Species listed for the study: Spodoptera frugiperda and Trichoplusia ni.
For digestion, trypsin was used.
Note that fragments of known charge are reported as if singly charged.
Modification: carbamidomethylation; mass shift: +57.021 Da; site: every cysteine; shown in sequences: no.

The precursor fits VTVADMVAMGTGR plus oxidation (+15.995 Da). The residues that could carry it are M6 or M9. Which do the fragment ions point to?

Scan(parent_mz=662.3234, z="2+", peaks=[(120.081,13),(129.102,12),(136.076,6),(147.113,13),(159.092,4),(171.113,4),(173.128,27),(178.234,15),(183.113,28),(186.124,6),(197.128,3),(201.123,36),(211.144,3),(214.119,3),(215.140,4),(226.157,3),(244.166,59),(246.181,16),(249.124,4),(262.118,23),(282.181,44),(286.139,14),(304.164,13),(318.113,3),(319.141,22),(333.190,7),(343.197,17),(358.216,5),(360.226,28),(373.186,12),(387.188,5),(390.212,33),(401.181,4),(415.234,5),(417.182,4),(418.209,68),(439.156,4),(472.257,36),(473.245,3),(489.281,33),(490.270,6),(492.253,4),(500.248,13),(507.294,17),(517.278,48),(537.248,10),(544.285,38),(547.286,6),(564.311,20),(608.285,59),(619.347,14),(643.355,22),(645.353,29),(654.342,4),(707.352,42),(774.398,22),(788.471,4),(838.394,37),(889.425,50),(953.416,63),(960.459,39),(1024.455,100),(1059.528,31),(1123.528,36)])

Placement on M9 fits y(5) at 537.248, y(6) at 608.285 and y(7) at 707.352; placement on M6 does not. With the modification at M9, the peptide reads VTVADMVAM[Oxidation]GTGR.

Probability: 0.99
Fragment ions:
173.13 → a(2)
183.11 → b(2)-H2O
201.12 → b(2)
282.18 → b(3)-H2O
286.14 → internal VAD
318.11 → internal ADM
333.19 → y(3)
373.19 → y(4)-NH3
387.19 → internal TVAD
390.21 → y(4)
417.18 → internal VADM
473.25 → y(5)-CH4SO
537.25 → y(5)
544.29 → y(6)-CH4SO
608.29 → y(6)
643.36 → y(7)-CH4SO
707.35 → y(7)
774.40 → y(8)-CH4SO
838.39 → y(8)
889.43 → y(9)-CH4SO
953.42 → y(9)
960.46 → y(10)-CH4SO
1024.46 → y(10)
1059.53 → y(11)-CH4SO
1123.53 → y(11)